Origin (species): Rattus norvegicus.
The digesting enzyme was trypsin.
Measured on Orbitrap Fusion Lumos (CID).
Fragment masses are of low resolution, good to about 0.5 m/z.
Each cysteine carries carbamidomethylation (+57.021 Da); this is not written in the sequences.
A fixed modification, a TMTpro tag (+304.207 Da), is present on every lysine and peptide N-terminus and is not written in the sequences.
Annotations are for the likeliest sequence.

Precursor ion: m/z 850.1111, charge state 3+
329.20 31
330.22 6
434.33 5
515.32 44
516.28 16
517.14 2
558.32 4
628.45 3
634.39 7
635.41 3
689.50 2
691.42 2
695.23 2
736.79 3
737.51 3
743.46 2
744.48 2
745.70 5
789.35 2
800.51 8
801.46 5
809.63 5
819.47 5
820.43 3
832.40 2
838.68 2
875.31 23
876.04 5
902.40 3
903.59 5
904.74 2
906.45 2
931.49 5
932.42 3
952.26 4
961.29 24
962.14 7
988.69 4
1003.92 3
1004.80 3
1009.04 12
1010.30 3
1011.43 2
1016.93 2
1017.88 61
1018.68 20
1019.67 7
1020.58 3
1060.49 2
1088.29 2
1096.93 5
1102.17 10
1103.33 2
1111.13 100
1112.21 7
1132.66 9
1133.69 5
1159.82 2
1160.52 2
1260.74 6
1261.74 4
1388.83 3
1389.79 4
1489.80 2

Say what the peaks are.
329.20 → y3
434.33 → b1
515.32 → y4
516.28 → y4 M+1
628.45 → y5
634.39 → b3
635.41 → b3 M+1
691.42 → b4
743.46 → y6
745.70 → b11++
809.63 → b12++
819.47 → b5
820.43 → b5 M+1
875.31 → b13++
903.59 → b14++
906.45 → b6
931.49 → y8
932.42 → y8 M+1
961.29 → b15++
1017.88 → b16++
1132.66 → b8
1133.69 → b8 M+1
1160.52 → y10
1260.74 → b9
1261.74 → b9 M+1
1388.83 → b10
1489.80 → b11

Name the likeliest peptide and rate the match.
ETVGQSLLQQTQMGDIWPGR (firm)

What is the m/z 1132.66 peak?
Identity of m/z 1132.66: b8 - the first 8 residues (ETVGQSLL), charge 1+.

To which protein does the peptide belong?
Synaptotagmin-like protein 4 (Sytl4, Q8VHQ7), residues 150 to 169.

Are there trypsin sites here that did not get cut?
No, none.

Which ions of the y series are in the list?
y3, y4, y5, y6, y8 and y10.